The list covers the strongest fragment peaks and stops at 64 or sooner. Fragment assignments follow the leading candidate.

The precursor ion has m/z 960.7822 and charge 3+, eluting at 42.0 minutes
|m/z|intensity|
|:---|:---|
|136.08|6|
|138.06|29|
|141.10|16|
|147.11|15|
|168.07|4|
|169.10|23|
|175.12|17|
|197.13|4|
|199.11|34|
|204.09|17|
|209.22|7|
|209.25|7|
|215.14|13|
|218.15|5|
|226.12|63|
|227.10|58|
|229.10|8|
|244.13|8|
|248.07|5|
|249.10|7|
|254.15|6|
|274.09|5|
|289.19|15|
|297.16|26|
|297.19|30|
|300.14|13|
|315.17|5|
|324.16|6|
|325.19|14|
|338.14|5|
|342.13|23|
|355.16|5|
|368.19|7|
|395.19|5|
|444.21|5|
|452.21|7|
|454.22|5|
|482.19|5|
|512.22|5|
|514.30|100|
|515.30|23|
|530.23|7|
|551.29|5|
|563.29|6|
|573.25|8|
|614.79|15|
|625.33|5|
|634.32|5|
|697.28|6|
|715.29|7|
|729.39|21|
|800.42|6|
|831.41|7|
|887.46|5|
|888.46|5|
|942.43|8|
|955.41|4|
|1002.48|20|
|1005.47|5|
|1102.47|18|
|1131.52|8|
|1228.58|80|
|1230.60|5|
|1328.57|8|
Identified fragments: 147.11: y1 +K, 218.15: y2 +A, 289.19: y3 +A, 514.30: y5 +PQ, 729.39: y7 +SQ, 800.42: y8 +A, 887.46: y9 +S, 1002.48: y10 +D, 1131.52: y11 +E, 1228.58: y12 +P, 614.79: y12²⁺, 244.13: b2 +DK, 315.17: b3 +A, 444.21: b4 +E, 573.25: b5 +E, 1102.47: b10, 1328.57: b12 +PE, 625.33: y6-NH3, 226.12: b2-H2O, 227.10: b2-NH3, 297.16: b3-H2O, 955.41: b9-H2O, 141.10: int(PA-CO), 169.10: int(PA), 197.13: int(VP), 229.10: int(PM), 254.15: int(GVP), 300.14: int(PMA), 324.16: int(PEP), 325.19: int(PAGV), 342.13: int(PED), 355.16: int(EPAG), 368.19: int(PQAA), 395.19: int(PEPA), 452.21: int(PEPAG), 530.23: int(PMATE), 551.29: int(PEPAGV), 888.46: y9 13C
Match: DKAEEPMATEPEPAGVPEDSASQPQAAK, 0.99
Modifications: none | Precursor error: +4.1 ppm | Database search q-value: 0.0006 | Organism: Felis catus | Precursor neutral mass: 2879.325 Da

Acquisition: Species of origin: Felis catus. The sample: material: brain tissue; health: healthy. The peptides come from proteins digested with trypsin. These are HCD spectra acquired on Q Exactive HF.